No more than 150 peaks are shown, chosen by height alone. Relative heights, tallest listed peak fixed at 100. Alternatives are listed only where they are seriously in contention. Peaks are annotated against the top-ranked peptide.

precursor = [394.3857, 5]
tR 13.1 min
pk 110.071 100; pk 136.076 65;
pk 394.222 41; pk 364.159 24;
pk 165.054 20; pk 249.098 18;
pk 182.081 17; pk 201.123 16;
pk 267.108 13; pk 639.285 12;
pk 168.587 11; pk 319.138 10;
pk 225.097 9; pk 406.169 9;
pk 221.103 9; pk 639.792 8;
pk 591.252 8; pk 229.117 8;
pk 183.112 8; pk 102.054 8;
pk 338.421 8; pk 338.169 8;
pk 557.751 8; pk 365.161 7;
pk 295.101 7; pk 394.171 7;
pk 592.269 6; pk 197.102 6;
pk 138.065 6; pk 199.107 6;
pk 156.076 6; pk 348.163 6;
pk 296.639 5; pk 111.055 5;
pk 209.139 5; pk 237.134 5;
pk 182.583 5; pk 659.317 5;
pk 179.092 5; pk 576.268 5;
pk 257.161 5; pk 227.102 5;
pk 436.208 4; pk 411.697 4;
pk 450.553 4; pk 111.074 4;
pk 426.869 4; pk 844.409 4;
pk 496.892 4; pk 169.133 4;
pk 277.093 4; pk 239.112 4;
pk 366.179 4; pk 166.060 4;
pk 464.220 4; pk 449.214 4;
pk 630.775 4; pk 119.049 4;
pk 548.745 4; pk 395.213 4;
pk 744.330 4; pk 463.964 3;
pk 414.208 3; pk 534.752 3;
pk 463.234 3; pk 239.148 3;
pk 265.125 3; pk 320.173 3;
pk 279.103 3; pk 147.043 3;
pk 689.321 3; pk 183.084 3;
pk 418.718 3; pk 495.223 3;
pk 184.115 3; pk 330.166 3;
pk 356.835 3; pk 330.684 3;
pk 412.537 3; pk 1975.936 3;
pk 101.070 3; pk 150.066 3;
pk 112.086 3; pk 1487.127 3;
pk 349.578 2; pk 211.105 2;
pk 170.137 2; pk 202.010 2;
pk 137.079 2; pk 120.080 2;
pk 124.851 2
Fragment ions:
182.08  y1
319.14  y2
406.17  y3
591.25  y5
557.75  y9(2+)
639.29  y10(2+)
227.10  b2
364.16  b3
463.23  b4
592.27  b5
296.64  b5(2+)
414.21  b10(3+)
689.32  b11(2+)
548.75  y9-H2O(2+)
630.78  y10-NH3(2+)
744.33  y12-H2O(2+)
199.11  a2
197.10  internal SH-CO
201.12  internal VE-CO
209.14  internal HV-CO
211.11  internal VE-H2O
221.10  internal TH-H2O
225.10  internal SH
229.12  internal VE
237.13  internal HV
239.11  internal TH
249.10  internal EH-H2O
267.11  internal EH
395.21  internal RTH
449.21  internal YER
101.07  Imm-Q
102.05  Imm-E
110.07  Imm-H
112.09  Imm-R-NH3
136.08  Imm-Y
111.07  Imm-H iso1
137.08  Imm-Y iso1
183.08  y1 iso1
365.16  b3 iso1
639.79  y10(2+) iso1
Candidate peptides:
* PEHVEVYERTHGQSHY (very high)
Mods: none
Elemental formula: C86H122N26O28
Theoretical neutral mass: 1966.8922 Da
From protein: Protamine-2 (PRM2, P04554)
Organism: Homo sapiens
Neutral mass: 1966.892 Da
Termini: one end was not made by the enzyme
Order taken from the database: P1-E2, E8-T10, G12-Q13

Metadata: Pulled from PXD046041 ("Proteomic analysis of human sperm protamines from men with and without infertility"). The origin of the sample is Homo sapiens. Sample conditions: material: sperm; extract: acid-extracted protamines, gel bands of protamine 1 and 2. For digestion, chymotrypsin was used. Instrument of acquisition: Orbitrap Fusion Lumos.